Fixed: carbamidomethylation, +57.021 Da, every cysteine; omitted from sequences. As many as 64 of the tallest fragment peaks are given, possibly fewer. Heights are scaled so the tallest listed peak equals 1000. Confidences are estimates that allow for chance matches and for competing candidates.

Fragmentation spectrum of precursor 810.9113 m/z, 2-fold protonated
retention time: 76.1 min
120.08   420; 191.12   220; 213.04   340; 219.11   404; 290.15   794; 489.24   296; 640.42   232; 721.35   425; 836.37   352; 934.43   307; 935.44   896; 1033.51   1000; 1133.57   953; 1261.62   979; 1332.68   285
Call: FAAAGAVVVDNSSAWR
Est. probability: 90%
Elemental formula: C72H109N21O22
Monoisotopic mass: 1619.8056 Da
Precursor mass error: +1.5 ppm
Intensity explained: 44%
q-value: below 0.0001
Measured neutral mass: 1619.808 Da
Peak labels: 1033.51 -> y(9)+, 290.15 -> b(3)+, 120.08 -> immonium F, 219.11 -> b(2)+, 934.43 -> y(8)+, 489.24 -> b(6)+, 191.12 -> a(2)+

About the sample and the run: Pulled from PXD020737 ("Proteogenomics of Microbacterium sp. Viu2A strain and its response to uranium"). Sample from Microbacterium sp. Recorded for this sample: strain: Viu2A. Protein digestion was performed with trypsin. Instrument | Q Exactive HF.